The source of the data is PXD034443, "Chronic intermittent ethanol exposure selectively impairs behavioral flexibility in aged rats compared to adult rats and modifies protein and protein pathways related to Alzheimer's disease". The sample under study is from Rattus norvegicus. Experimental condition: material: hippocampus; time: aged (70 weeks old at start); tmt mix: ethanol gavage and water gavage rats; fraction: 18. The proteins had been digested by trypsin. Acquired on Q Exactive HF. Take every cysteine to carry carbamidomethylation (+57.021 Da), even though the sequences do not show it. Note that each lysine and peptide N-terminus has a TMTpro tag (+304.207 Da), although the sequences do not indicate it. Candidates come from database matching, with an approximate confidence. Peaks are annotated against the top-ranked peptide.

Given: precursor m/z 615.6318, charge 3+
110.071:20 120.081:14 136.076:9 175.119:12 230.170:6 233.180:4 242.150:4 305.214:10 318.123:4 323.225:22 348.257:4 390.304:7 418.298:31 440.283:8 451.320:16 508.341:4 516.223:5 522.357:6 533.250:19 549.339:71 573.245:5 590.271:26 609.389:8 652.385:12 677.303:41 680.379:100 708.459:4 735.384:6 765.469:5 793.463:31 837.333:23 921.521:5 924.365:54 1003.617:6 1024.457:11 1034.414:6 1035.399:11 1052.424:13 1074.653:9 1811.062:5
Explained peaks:
| m/z | ion |
|---|---|
| 175.119 | y1 +R |
| 533.250 | y4 +PTC |
| 590.271 | y5 +G |
| 677.303 | y6 +S |
| 837.333 | y7 +C |
| 924.365 | y8 +S |
| 1052.424 | y9 +Q |
| 418.298 | b1 +L |
| 549.339 | b2 +M |
| 680.379 | b3 +M |
| 793.463 | b4 +L |
| 921.521 | b5 +Q |
| 318.123 | y2-NH3 |
| 516.223 | y4-NH3 |
| 573.245 | y5-NH3 |
| 1034.414 | y9-H2O |
| 1035.399 | y9-NH3 |
| 390.304 | a1 |
| 652.385 | a3 |
| 765.469 | a4 |
| 242.150 | int(LQ) |
| 305.214 | tag ion |
Peptide matches:
  LMMLQSCSGPTCR, 0.99
Modifications: only the fixed ones
Explained intensity: 76%
Species: Rattus norvegicus
Residues the ladder does not order: P10-C12